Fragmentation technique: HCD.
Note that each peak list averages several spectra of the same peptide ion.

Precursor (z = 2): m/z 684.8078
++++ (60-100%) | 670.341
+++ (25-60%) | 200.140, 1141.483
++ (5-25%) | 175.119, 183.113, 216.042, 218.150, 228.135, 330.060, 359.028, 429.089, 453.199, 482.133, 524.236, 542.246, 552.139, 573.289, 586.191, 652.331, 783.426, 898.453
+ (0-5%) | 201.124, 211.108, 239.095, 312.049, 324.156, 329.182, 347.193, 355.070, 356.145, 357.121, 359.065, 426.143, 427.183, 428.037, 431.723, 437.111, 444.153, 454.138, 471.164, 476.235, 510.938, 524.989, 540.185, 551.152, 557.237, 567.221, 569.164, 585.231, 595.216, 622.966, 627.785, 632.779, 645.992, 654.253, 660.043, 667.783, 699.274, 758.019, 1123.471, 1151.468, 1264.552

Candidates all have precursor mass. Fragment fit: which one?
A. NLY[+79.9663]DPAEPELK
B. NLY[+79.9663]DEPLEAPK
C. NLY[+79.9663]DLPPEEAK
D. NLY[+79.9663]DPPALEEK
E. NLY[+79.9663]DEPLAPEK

Choose C, NLY[+79.9663]DLPPEEAK. The number of matched b and y ions is 7 for A, 7 for B, 14 for C, 7 for D and 7 for E.

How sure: confident, 99%
Explained peaks: 218.150 = y2, 347.193 = y3, 476.235 = y4, 573.289 = y5, 670.341 = y6, 783.426 = y7, 898.453 = y8, 1141.483 = y9, 627.785 = y10^2+, 228.135 = b2, 471.164 = b3, 586.191 = b4, 699.274 = b5, 1151.468 = b9, 201.124 = y2-17, 329.182 = y3-18, 652.331 = y6-18, 1123.471 = y9-18, 211.108 = b2-17, 454.138 = b3-17, 569.164 = b4-17, 200.140 = a2, 324.156 = PPE internal, 356.145 = PEE internal, 357.121 = LY[+79.9663] internal, 359.065 = Y[+79.9663]D internal, 427.183 = PEEA internal, 453.199 = PPEE internal, 524.236 = PPEEA internal, 585.231 = LY[+79.9663]DL internal, 216.042 = Imm-Y(ph)